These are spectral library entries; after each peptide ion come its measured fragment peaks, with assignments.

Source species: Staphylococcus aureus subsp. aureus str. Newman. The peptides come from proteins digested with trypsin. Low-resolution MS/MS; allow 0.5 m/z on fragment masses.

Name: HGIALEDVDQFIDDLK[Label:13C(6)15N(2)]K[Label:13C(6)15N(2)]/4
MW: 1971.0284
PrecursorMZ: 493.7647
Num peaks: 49
187.2 1
195.1 1
212.2 1
215.1 1
221.2 1
227.2 2
235.1 1
243.2 1
245.1 2
290.3 2
297.3 2
298.2 3
308.1 3 b3
311.1 7
312.0 2
368.6 3
378.6 5
379.3 34 b4
380.3 9 b4 isotope
397.9 6
413.0 5
447.5 7
451.3 11 y11+++
464.3 19 a5
465.3 13
475.3 16 b5-NH3 or b9++
476.3 13
484.9 15
511.9 5 y8++
532.1 5
559.6 3
569.2 46 y9++
569.9 5
583.0 4
616.8 3
618.8 27 y10++
621.4 5 b6
639.5 5
667.5 3
676.3 100 y11++
676.9 8
731.7 27
732.5 5
736.5 5 b7
740.8 45 y12++
741.6 4
745.3 1
771.8 1
821.7 1
ID confidence: high

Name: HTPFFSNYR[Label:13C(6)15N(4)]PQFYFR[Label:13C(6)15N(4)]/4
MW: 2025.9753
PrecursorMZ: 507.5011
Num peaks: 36
239.1 1
275.2 1
327.2 1
350.4 1
358.4 1
359.3 7 b6++
399.6 1
407.2 3 b7-H2O++
460.5 6
461.3 3
462.7 2
466.6 17 y10+++
483.2 19 b4
494.4 6
498.7 100
517.3 4 y7++
545.2 3
552.4 1
576.2 6
598.9 19 y8++
613.9 9
624.7 4
630.3 10 b5
631.3 2 b5 isotope
647.2 5
655.9 28 y9++
682.0 4
684.3 3 b11-H2O++
690.9 12
699.5 31 y10++
704.6 3
755.6 1
757.9 1
764.2 5
773.0 2 y11++
785.5 1
ID confidence: high